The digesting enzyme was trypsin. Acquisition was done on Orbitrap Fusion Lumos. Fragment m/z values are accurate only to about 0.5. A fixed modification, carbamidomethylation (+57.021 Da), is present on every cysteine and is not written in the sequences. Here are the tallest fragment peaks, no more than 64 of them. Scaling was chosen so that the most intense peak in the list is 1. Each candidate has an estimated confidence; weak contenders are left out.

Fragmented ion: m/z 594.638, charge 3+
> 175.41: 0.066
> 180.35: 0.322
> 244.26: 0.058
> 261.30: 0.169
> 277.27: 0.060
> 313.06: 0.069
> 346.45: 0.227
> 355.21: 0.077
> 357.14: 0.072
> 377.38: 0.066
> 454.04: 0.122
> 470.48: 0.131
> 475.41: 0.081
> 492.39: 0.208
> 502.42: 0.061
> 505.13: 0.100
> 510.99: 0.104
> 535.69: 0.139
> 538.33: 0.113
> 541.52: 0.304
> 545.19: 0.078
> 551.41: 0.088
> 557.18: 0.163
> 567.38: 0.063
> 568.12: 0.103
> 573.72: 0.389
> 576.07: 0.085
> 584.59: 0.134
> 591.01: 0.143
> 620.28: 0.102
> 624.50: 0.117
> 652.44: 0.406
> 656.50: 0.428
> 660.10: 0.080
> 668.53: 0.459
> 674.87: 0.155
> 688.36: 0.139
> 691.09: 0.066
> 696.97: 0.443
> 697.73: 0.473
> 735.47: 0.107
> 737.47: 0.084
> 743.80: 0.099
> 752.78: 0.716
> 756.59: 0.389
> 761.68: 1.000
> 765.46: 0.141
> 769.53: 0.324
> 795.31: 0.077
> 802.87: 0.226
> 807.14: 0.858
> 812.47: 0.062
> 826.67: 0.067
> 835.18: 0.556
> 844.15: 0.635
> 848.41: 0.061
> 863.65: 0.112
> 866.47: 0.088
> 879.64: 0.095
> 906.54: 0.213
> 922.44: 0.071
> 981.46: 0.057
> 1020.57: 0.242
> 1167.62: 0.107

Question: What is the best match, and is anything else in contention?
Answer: IM[Oxidation]EGPAFNHLDAPVVR
ID confidence: 0.99

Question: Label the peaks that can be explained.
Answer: 175.41 -> y1; 470.48 -> y4; 541.52 -> y5; 656.50 -> y6; 769.53 -> y7; 906.54 -> y8; 454.04 -> y8++; 1020.57 -> y9; 510.99 -> y9++; 1167.62 -> y10; 584.59 -> y10++; 620.28 -> y11++; 668.53 -> y12++; 696.97 -> y13++; 761.68 -> y14++; 835.18 -> y15++; 557.18 -> y15+++; 261.30 -> b2; 355.21 -> y3-H2O

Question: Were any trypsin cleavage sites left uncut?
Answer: There are none.